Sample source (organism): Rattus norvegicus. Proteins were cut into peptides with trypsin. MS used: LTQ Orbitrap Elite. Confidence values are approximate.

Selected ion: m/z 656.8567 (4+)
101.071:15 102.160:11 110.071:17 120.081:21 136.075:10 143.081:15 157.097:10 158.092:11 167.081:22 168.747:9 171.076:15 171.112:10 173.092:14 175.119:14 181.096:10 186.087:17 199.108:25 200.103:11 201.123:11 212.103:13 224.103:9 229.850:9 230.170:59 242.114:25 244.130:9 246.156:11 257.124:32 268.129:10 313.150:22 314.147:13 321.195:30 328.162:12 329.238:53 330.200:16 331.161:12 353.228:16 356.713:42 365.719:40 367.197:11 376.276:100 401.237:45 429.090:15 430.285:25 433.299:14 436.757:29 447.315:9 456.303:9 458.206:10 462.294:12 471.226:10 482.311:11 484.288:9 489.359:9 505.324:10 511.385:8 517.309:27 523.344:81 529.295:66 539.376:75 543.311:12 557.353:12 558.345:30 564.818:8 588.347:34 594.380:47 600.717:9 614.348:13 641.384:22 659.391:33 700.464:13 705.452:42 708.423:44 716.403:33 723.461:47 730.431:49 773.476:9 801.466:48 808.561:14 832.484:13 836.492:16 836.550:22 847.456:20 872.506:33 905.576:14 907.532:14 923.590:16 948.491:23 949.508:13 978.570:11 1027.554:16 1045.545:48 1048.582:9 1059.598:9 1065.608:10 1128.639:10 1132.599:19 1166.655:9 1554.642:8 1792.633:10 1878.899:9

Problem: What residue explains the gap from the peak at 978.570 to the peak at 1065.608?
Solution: Gap of 87.038 observed, consistent with residue mass 87.032 for serine (S).

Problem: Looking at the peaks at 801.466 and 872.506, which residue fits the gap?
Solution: Taking the difference yields 71.040, in agreement with alanine (A), residue mass 71.037.

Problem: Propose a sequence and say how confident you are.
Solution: [TMT6plex]-TVQTAAANAASTAATSAAQNAFK[TMT6plex]
How sure: very strong, 98%

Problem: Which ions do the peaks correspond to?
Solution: y1 (376.276); y2 (523.344); intact tag (230.170); b5 (730.431); b6 (801.466); y3 (594.380); y4 (708.423); b4 (659.391); b7 (872.506); internal AAN (257.124); b3 (558.345); b2 (430.285); b4-H2O (641.384); Imm-F (120.081); y5 (836.492); Imm-Q (101.071); y6 (907.532); internal AQN (314.147); internal AAST (331.161); internal AAAN (328.162); y7 (978.570); b10 (1128.639); y8 (1065.608); internal TAA (244.130); y8-NH3 (1048.582); y9 (1166.655); a6 (773.476)